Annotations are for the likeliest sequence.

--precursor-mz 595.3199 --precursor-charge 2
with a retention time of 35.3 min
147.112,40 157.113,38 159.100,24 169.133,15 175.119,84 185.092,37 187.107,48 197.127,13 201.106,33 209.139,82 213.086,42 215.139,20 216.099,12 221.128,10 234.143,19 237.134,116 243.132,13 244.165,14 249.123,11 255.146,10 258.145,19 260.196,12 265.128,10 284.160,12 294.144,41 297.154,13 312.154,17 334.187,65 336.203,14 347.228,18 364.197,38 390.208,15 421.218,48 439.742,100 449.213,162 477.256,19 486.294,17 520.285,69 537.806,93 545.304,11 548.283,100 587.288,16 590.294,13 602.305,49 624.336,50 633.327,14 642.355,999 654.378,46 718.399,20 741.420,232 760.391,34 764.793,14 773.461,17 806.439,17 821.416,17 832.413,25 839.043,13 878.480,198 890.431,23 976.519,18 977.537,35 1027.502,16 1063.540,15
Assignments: 175.12: y(1) | 545.30: y(5) | 642.36: y(6) | 741.42: y(7) | 878.48: y(8) | 439.74: y(8)(2+) | 977.54: y(9) | 537.81: y(10)(2+) | 213.09: b(2) | 312.15: b(3) | 449.21: b(4) | 548.28: b(5) | 624.34: y(6)-18 | 294.14: b(3)-18 | 185.09: a(2) | 284.16: a(3) | 421.22: a(4) | 520.29: a(5) | 169.13: internal PV-28 | 187.11: internal VS | 197.13: internal PV | 209.14: internal VH-28 | 237.13: internal VH | 334.19: internal PVH | 336.20: internal VHV
Putative IDs:
#1 DPVHVPSPVSR | 99%
Modifications: none | Molecular formula: C52H84N16O16 | Calculated mass: 1188.6251 Da | Share of listed intensity explained: 78% | Backbone bonds with an ion: 7 of 10 | Neutral mass: 1188.625 Da | Order not fixed by the main ion series: S7-S10

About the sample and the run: Sample: Arabidopsis thaliana. For digestion, trypsin was used.